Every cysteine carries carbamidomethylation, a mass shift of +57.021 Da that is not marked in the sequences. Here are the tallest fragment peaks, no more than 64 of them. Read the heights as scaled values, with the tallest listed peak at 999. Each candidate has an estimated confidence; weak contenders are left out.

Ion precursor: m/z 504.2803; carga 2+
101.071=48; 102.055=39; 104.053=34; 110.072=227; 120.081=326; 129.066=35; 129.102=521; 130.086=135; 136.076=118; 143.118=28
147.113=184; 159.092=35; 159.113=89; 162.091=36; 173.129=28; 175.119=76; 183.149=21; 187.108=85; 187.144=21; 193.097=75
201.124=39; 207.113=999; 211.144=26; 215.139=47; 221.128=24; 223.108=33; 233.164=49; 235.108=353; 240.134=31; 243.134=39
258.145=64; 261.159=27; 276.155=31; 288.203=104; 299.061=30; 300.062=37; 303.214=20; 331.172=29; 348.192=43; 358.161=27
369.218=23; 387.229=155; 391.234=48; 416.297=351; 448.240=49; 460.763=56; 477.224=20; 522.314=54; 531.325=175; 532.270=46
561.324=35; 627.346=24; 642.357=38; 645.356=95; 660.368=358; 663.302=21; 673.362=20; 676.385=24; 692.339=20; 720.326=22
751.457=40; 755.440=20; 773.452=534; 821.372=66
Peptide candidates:
1) SFLEDIRK | 90%
Modified residues: none
Monoisotopic mass: 1006.5447 Da
Intensity explained: 69%
Bond coverage: 7 of 7
Observed mass: 1006.546 Da
Stretches of unproven order: none
Annotated peaks: 102.055: immonium E, 120.081: immonium F, 129.102: y1-H2O, 130.086: y1-NH3, 147.113: y1, 207.113: a2, 215.139: int. LE-CO, 233.164: int. FL-CO, 235.108: b2, 243.134: int. LE, 261.159: int. FL, 303.214: y2, 348.192: b3, 358.161: int. LED, 387.229: y6^2, 416.297: y3, 460.763: y7^2, 531.325: y4, 642.357: y5-H2O, 660.368: y5, 755.440: y6-H2O, 773.452: y6

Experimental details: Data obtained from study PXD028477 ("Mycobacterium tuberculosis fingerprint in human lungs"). The study covers Homo sapiens and Mycobacterium tuberculosis H37Rv. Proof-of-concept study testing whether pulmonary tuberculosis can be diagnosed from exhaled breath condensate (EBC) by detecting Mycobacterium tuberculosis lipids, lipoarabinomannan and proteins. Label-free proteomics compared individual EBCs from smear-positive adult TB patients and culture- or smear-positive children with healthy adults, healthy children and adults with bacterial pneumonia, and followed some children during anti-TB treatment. Sample conditions: material: exhaled breath condensate; extract: total protein, trypsin digest. Enzyme used for proteolysis: trypsin. The mass spectrometer was Q Exactive HF-X.